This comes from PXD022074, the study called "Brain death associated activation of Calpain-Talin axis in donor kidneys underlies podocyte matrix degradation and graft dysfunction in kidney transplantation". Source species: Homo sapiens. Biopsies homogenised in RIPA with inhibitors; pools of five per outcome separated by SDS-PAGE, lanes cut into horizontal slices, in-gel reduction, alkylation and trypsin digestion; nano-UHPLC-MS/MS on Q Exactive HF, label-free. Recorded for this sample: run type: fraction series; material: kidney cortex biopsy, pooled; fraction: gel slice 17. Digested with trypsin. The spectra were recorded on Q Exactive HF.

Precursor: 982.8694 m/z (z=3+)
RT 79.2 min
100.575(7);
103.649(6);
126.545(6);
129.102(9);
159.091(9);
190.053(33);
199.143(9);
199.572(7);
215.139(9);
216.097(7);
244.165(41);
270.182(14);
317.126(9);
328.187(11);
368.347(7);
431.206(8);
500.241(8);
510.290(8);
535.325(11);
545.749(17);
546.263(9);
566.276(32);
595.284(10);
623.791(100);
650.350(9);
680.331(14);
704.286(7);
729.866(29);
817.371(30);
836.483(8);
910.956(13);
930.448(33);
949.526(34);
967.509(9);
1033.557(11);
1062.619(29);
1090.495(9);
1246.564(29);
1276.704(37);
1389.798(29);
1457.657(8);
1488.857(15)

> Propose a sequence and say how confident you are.
(ac)-M(ox)EEKQILC(cam)VGLVVLDVISLVDKYPK
Match probability: 0.99

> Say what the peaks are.
y1-H2O+ at 129.102, b1+ at 190.053, int. VV at 199.143, y2+ at 244.165, int. VGL at 270.182, int. C(cam)VG at 317.126, int. VLD at 328.187, y4+ at 535.325, b8++ at 545.749, b9++ at 595.284, b10++ at 623.791, y5+ at 650.350, b11++ at 680.331, b5+ at 704.286, b12++ at 729.866, b6+ at 817.371, b7+ at 930.448, y8+ at 949.526, y9+ at 1062.619, b8+ at 1090.495, b10+ at 1246.564, y11+ at 1276.704, y12+ at 1389.798, y13+ at 1488.857

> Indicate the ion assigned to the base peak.
m/z 623.791: b10++, the first 10 residues (MEEKQILCVG), charge 2+.

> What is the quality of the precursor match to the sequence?
Calc. m/z 982.8692, error +0.2 ppm.

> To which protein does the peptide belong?
Ketohexokinase (KHK, P50053), residues 1 to 25.